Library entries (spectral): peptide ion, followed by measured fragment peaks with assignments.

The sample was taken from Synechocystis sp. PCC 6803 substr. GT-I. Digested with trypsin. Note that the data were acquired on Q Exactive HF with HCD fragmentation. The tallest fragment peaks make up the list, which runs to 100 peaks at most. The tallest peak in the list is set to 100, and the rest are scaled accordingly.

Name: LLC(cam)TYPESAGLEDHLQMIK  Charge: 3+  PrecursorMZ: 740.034
{153.07, 2}|{171.08, 7}|{175.12, 4}|{189.07, 1}|{199.11, 7} [int PE-CO]|{199.18, 56} [a2]|{216.10, 17} [int SAG]|{227.10, 13} [int PE]|
{227.16, 1}|{227.18, 23} [b2]|{231.10, 2}|{233.13, 2}|{234.09, 8} [int C(cam)T-CO]|{237.12, 6} [int TY-CO]|{244.08, 17} [int C(cam)T-H2O]|{260.20, 9} [y2]|
{262.09, 21} [int C(cam)T]|{265.12, 2} [int TY]|{274.12, 6} [int LC(cam)]|{277.15, 3}|{284.16, 4}|{296.20, 4}|{299.13, 4}|{304.19, 3}|
{314.13, 9} [int PES]|{316.13, 2}|{317.15, 6}|{357.16, 2} [int LC(cam)T-H2O]|{360.19, 2}|{367.16, 2}|{375.17, 2} [int LC(cam)T]|{377.18, 3}|
{378.17, 2}|{379.23, 5}|{385.17, 4} [int PESA]|{387.21, 12} [b3]|{390.17, 3} [int YPE]|{391.24, 8} [y3]|{397.15, 2}|{397.24, 5}|
{407.14, 16} [int C(cam)TY-H2O]|{425.15, 12} [int C(cam)TY]|{428.18, 5}|{434.20, 14}|{446.19, 4}|{470.24, 2} [b4-H2O]|{488.25, 2} [b4]|{519.30, 6} [y4]|
{523.26, 4}|{523.60, 6}|{527.28, 2}|{547.28, 13}|{555.28, 4} [int PESAGL]|{575.25, 2}|{577.95, 2}|{589.28, 4}|
{592.31, 4} [y10++]|{593.26, 3}|{624.33, 2}|{627.83, 2} [y11++]|{632.38, 5} [y5]|{633.30, 2} [b5-H2O]|{646.35, 12}|{654.80, 5}|
{659.31, 2}|{662.35, 1} [y12-H2O++]|{671.35, 11} [y12++]|{684.32, 2}|{711.84, 2}|{723.36, 1}|{726.86, 2} [y13-H2O++]|{735.87, 5} [y13++]|
{757.38, 2}|{766.38, 1}|{769.44, 12} [y6]|{774.41, 25}|{775.39, 11} [y14-H2O++]|{784.39, 100} [y14++]|{799.35, 2}|{865.92, 29} [y15++]|
{884.46, 7} [y7]|{887.50, 21}|{916.45, 10} [y16++]|{987.96, 2} [y17-NH3++]|{996.47, 7} [y17++]|{1013.51, 13} [y8]|{1034.56, 26}|{1049.49, 6}|
{1126.59, 5} [y9]|{1163.61, 11}|{1177.55, 5}|{1183.61, 23} [y10]|{1195.57, 2}|{1254.66, 10} [y11]|{1264.65, 12}|{1308.59, 6}|
{1341.69, 18} [y12]|{1421.67, 5}|{1470.72, 5} [y13]|{1567.78, 26} [y14]
Confidence: near certain

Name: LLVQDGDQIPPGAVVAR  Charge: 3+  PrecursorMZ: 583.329
{129.07, 1} [int GA]|{131.08, 1}|{136.08, 6}|{155.08, 3} [int PG]|{157.13, 12}|{159.08, 2}|{170.06, 1}|{175.12, 9} [y1]|
{183.15, 9} [int IP-CO]|{185.13, 5}|{199.18, 8} [a2]|{200.10, 3}|{209.65, 9}|{211.14, 6} [int IP]|{212.10, 1}|{216.10, 3} [int QD-CO]|
{219.11, 3}|{221.13, 1}|{226.12, 8} [int PGA]|{227.18, 8} [b2]|{228.13, 3} [int VQ]|{242.15, 4} [int QI]|{244.09, 3} [int QD]|{249.16, 3}|
{268.17, 1}|{277.15, 2}|{304.19, 2}|{317.22, 3}|{325.19, 3} [int PGAV]|{326.24, 4} [b3]|{332.20, 3}|{335.21, 27} [y7++]|
{337.15, 2}|{338.21, 2}|{339.20, 3} [int QIP]|{343.16, 2} [int VQD]|{345.22, 3} [y3]|{383.73, 100} [y8++]|{386.21, 4}|{414.20, 2} [int GDQI]|
{416.14, 6} [int QDGD]|{422.24, 1} [int PPGAV]|{444.29, 1} [y4]|{454.30, 3} [b4]|{466.24, 4}|{466.74, 4}|{485.28, 2}|{498.26, 3}|
{515.21, 2}|{515.33, 1} [y5]|{527.17, 1}|{529.22, 4}|{538.27, 1}|{544.20, 4}|{546.78, 31}|{569.33, 3} [b5]|
{572.35, 10} [y6]|{586.34, 1}|{594.65, 2}|{601.81, 3}|{602.30, 7}|{610.81, 7}|{629.30, 3}|{640.26, 2}|
{642.31, 3}|{643.27, 2}|{657.33, 4}|{660.33, 3}|{665.33, 2}|{667.35, 9}|{669.40, 51} [y7]|{687.39, 1}|
{695.37, 2}|{700.35, 4}|{721.33, 8}|{723.89, 8}|{741.38, 9} [b7]|{749.43, 2} [y8-NH3]|{756.36, 3}|{758.41, 6}|
{766.46, 69} [y8]|{769.86, 4}|{788.42, 3}|{835.47, 4}|{836.45, 12}|{843.46, 1}|{850.47, 3}|{851.43, 3} [b8-H2O]|
{852.42, 3}|{867.47, 4}|{868.47, 6}|{869.44, 15} [b8]|{885.45, 2}|{888.51, 3}|{931.47, 5}|{932.47, 6}|
{982.52, 5} [b9]|{1005.56, 3}|{1075.54, 1}|{1092.55, 1}
Confidence: near certain

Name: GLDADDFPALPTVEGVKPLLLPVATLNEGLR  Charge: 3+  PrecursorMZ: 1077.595
{286.14, 23} [b3]|{300.16, 5} [int LDA]|{302.10, 11} [int DAD]|{320.12, 4}|{357.18, 7} [b4]|{388.15, 5}|{417.12, 10} [int DADD]|{433.21, 4}|
{459.19, 14}|{472.20, 10} [b5]|{569.22, 9} [b6-H2O]|{572.27, 5}|{583.31, 9} [int PTVEGV]|{587.23, 8} [b6]|{613.34, 14}|{621.22, 6}|
{673.32, 5}|{706.30, 5} [a7]|{708.39, 6}|{711.40, 7}|{716.29, 7} [b7-H2O]|{730.34, 5}|{734.30, 15} [b7]|{762.36, 10}|
{817.51, 5} [y15++]|{818.01, 6} [y15++ M+1]|{823.48, 52}|{837.42, 11}|{862.94, 8}|{863.44, 18} [b17++]|{864.48, 9}|{873.48, 6} [y8]|
{875.44, 5}|{902.39, 5} [b9]|{922.55, 12}|{936.49, 5}|{937.49, 6}|{946.48, 4}|{992.58, 6}|{1009.61, 5} [y19++]|
{1015.48, 7} [b10]|{1032.63, 5}|{1034.63, 5}|{1035.64, 7}|{1048.14, 5}|{1049.56, 9}|{1050.58, 11}|{1052.64, 8}|
{1052.89, 5}|{1056.64, 5}|{1056.88, 5}|{1057.40, 6}|{1058.64, 5}|{1060.65, 6}|{1064.16, 6}|{1065.63, 6}|
{1069.15, 5}|{1069.59, 44} [y10]|{1069.90, 5}|{1070.17, 18}|{1070.40, 8}|{1071.33, 8}|{1071.65, 15}|{1071.97, 7}|
{1072.32, 8}|{1073.42, 6}|{1073.66, 12}|{1073.91, 12}|{1074.66, 21}|{1079.50, 6}|{1085.62, 7}|{1108.65, 53} [y21++]|
{1142.64, 18}|{1146.56, 5}|{1147.71, 7}|{1165.19, 7} [y22++]|{1165.70, 12} [y22++ M+1]|{1182.68, 14} [y11]|{1200.72, 7} [y23++]|{1206.67, 5} [b24-NH3++]|
{1240.73, 5} [y24-NH3++]|{1249.24, 100} [y24++]|{1295.77, 5} [y12]|{1322.77, 10} [y25++]|{1323.28, 22} [y25++ M+1]|{1366.70, 6}|{1367.67, 5}|{1380.29, 10} [y26++]|
{1428.89, 6}|{1437.80, 8} [y27++]|{1438.30, 16} [y27++ M+1]|{1453.82, 17}|{1480.73, 5}|{1481.73, 6}|{1505.90, 57} [y14]|{1582.76, 7}|
{1634.00, 14} [y15]|{1790.09, 10} [y17]|{1919.13, 6} [y18]|{2217.32, 7}
Confidence: near certain